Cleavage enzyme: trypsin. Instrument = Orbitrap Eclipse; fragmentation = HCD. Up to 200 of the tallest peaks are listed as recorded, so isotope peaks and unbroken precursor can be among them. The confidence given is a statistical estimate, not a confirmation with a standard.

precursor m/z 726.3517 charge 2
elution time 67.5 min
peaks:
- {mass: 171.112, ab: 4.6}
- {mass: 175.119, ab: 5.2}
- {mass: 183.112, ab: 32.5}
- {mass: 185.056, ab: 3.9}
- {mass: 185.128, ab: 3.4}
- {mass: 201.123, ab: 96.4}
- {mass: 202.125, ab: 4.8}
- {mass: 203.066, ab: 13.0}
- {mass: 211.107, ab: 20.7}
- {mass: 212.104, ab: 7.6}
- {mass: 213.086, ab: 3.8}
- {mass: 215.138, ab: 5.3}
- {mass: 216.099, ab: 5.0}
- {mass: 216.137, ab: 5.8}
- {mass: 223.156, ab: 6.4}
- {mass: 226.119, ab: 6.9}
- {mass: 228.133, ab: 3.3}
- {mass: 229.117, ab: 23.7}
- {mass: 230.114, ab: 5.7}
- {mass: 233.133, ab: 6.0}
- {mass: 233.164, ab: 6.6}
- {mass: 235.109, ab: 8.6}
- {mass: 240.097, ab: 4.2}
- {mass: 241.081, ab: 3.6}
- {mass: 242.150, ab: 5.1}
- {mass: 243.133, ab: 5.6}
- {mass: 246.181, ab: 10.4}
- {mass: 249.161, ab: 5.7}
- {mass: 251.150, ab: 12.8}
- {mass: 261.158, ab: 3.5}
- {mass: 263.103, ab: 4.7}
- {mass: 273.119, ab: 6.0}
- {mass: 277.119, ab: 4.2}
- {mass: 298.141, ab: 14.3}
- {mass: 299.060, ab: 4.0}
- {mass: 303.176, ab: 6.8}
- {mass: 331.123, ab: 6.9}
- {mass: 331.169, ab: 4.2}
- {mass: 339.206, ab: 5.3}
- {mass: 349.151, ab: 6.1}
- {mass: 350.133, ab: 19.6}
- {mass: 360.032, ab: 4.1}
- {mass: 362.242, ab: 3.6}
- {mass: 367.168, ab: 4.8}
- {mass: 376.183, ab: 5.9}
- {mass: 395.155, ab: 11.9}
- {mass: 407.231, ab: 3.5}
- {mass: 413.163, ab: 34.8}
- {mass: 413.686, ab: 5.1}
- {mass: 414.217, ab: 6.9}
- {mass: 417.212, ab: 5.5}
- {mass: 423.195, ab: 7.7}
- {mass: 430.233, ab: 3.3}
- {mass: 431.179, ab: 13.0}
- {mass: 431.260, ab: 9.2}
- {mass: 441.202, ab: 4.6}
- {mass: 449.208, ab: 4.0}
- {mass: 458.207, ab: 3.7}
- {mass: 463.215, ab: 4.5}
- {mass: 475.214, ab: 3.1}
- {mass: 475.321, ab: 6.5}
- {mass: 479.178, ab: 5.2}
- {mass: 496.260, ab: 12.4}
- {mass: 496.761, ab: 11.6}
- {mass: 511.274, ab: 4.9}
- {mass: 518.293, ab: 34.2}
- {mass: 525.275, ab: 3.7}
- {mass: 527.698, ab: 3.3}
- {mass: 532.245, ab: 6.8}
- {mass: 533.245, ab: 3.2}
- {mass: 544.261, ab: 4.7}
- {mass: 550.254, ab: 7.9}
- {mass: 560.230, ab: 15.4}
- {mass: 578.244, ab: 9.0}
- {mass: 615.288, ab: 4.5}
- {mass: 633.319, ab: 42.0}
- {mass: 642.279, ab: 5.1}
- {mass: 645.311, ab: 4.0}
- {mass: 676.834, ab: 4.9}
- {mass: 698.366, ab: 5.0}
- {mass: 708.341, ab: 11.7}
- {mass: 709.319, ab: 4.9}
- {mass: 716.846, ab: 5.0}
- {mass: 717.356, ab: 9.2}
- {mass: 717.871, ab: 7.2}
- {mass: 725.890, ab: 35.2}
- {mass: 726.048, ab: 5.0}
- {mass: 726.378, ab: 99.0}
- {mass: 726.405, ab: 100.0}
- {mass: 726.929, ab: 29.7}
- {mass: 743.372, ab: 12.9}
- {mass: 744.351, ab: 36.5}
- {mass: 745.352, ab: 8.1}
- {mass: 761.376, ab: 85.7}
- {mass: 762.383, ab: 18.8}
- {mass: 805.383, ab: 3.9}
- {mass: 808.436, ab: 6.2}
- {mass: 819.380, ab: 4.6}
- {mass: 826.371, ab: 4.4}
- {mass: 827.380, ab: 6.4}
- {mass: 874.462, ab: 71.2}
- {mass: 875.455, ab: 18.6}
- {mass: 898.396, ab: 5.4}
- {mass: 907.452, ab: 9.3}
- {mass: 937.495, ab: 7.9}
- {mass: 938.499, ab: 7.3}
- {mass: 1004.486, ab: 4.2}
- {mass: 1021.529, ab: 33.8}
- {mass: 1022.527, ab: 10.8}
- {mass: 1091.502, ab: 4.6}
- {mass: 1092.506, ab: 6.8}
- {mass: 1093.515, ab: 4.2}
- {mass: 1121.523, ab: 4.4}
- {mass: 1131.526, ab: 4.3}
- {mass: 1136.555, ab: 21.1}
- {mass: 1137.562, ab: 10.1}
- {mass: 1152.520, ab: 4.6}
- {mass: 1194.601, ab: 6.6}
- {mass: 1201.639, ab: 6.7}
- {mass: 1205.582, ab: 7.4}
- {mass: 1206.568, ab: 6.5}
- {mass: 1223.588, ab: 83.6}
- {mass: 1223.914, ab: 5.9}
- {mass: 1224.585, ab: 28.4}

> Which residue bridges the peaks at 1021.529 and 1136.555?
Measured gap 115.026 versus residue mass 115.027: a match to aspartate (D).

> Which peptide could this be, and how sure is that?
EVSDFIQDSGQVK
Match confidence: almost certain, 99%

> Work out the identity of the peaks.
int. SD-H2O = 185.056 | a2 = 201.123 | a2 isotope = 202.125 | int. SD = 203.066 | b2-H2O = 211.107 | int. QV = 228.133 | b2 = 229.117 | int. FI-CO = 233.164 | int. DF-CO = 235.109 | int. IQ = 242.150 | y2 = 246.181 | int. FI = 261.158 | int. DF = 263.103 | int. SGQ = 273.119 | b3-H2O = 298.141 | int. QDS = 331.123 | int. SDF = 350.133 | int. DFI = 376.183 | b4-H2O = 413.163 | b4 = 431.179 | y4 = 431.260 | int. SDFI = 463.215 | y5 = 518.293 | a5 = 550.254 | b5-H2O = 560.230 | b5 = 578.244 | y6 = 633.319 | y7-H2O = 743.372 | y7-NH3 = 744.351 | y7-NH3 isotope = 745.352 | y7 = 761.376 | y7 isotope = 762.383 | b7 = 819.380 | y8 = 874.462 | y9 = 1021.529 | y9 isotope = 1022.527 | y10 = 1136.555 | y10 isotope = 1137.562 | y11-H2O = 1205.582 | y11-NH3 = 1206.568 | y11 = 1223.588 | y11 isotope = 1224.585

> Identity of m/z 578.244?
The peak at m/z 578.244 is b5: the first 5 residues (EVSDF), charge 1+.

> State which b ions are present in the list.
b2, b4, b5 and b7.

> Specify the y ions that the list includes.
y2, y4, y5, y6, y7, y8, y9, y10 and y11.

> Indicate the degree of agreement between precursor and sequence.
Calculation gives m/z 726.3543, hence an error of -3.5 ppm.